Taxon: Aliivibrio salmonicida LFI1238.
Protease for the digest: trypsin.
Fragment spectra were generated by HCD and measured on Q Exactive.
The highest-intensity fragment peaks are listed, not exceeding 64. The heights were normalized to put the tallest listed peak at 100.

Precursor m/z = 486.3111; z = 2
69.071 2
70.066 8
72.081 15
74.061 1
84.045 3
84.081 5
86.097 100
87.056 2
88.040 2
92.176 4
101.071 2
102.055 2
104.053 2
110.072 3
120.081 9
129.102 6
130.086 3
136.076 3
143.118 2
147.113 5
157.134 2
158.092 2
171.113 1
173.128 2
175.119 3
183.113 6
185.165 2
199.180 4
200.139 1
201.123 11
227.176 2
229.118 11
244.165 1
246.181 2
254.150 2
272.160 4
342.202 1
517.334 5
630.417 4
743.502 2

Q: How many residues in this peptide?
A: 9 residues long.

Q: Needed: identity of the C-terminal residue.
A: Lysine, written K.

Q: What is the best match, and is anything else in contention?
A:
1. LDILSALVK: firm

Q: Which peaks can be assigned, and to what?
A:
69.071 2 ?
70.066 8 ?
72.081 15 imm. V
74.061 1 ?
84.045 3 ?
84.081 5 imm. K-NH3
86.097 100 imm. L/I
87.056 2 ?
88.040 2 imm. D
92.176 4 ?
101.071 2 ?
102.055 2 ?
104.053 2 ?
110.072 3 ?
120.081 9 ?
129.102 6 y1-H2O+
130.086 3 y1-NH3+
136.076 3 ?
143.118 2 ?
147.113 5 y1+
157.134 2 ?
158.092 2 ?
171.113 1 ?
173.128 2 ?
175.119 3 ?
183.113 6 ?
185.165 2 ?
199.180 4 int(IL-CO)
200.139 1 ?
201.123 11 a2+
227.176 2 int(IL)
229.118 11 b2+
244.165 1 ?
246.181 2 y2+
254.150 2 int(LSA-H2O)
272.160 4 int(LSA)
342.202 1 b3+
517.334 5 y5+
630.417 4 y6+
743.502 2 y7+

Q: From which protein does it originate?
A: Uncharacterized protein (VSAL_p320_21, B6ET63), residues 63 to 71.

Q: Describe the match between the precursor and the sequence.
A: m/z calculated: 486.3104. Resulting error: +1.4 ppm.

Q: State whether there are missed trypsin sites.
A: No missed sites.

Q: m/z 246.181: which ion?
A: The signal at m/z 246.181 is annotated y2+: the last 2 residues (VK), charge 1+.